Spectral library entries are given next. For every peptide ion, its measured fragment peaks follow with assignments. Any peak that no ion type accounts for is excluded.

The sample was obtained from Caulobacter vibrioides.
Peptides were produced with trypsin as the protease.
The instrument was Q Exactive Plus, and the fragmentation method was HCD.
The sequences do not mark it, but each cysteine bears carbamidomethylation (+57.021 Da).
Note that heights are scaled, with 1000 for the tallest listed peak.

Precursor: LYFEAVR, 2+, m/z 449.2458
[72.082, 92] (Imm-V)
[86.097, 1000] (Imm-L/I)
[120.081, 143] (Imm-F)
[136.076, 975] (Imm-Y)
[158.093, 23] (y1-NH3)
[175.119, 142] (y1)
[249.160, 631] (a2)
[257.161, 22] (y2-NH3)
[277.120, 35] (FE internal)
[277.154, 85] (b2)
[328.196, 38] (y3-NH3)
[345.223, 176] (y3)
[348.155, 70] (FEA internal)
[474.267, 207] (y4)
[621.335, 700] (y5)
[784.405, 188] (y6)
Certainty: 0.99

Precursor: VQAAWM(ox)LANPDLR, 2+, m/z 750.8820
[175.120, 186] (y1)
[211.108, 259] (b2-NH3)
[228.134, 1000] (b2)
[288.202, 900] (y2)
[299.171, 577] (b3)
[500.278, 219] (y4)
[798.457, 543] (y7)
[945.472, 197] (y8)
[1067.554, 299] (y9-CH4SO)
[1209.637, 263] (y11-CH4SO)
Certainty: 0.99

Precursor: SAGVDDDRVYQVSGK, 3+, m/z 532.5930
[129.102, 556] (y1-H2O)
[130.086, 103] (y1-NH3)
[131.082, 1000] (a2)
[136.076, 40] (Imm-Y)
[147.113, 168] (y1)
[157.097, 34] (GV internal)
[159.076, 387] (b2)
[186.123, 56] (y2-H2O)
[204.134, 207] (y2)
[216.097, 120] (b3)
[273.156, 32] (y3-H2O)
[291.165, 266] (y3)
[390.234, 38] (y4)
[526.280, 53] (y9^2)
[583.796, 49] (y10^2)
[641.304, 133] (y11^2)
[690.839, 53] (y12^2)
[719.352, 358] (y13^2)
Certainty: 0.99